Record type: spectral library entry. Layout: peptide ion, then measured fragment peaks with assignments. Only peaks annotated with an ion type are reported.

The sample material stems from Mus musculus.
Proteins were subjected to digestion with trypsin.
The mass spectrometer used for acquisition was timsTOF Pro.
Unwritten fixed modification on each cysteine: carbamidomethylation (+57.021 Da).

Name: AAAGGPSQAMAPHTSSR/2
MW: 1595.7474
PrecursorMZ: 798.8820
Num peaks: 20
450.230 2 y4
512.249 1 b7
587.291 1 y5
622.298 1 b8-H2O
626.295 1 y12-H2O^2
640.306 2 b8
684.342 19 y6
692.324 6 y14^2
711.341 2 b9
755.376 8 y7
842.378 4 b10
886.421 4 y8
896.401 2 b11-NH3
913.421 6 b11
957.454 6 y9
1251.569 3 y12-H2O
1269.604 16 y12
1326.619 7 y13
1454.677 13 y15
1596.754 100 prec
Conf.: secure

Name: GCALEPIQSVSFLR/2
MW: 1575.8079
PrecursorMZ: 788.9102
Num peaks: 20
289.097 19 b3
314.170 3 int(ALE)
374.187 6 a4
402.181 6 b4
503.227 11 a5
513.212 3 b5-H2O
522.302 6 y4
523.803 12 y9^2
531.225 31 b5
628.286 2 b6
644.869 2 y11^2
680.391 5 y12^2
708.405 18 y6
836.458 10 y7
869.409 5 b8
949.547 2 y8
1046.598 100 y9
1175.643 33 y10
1288.727 3 y11
1576.811 21 prec
Conf.: secure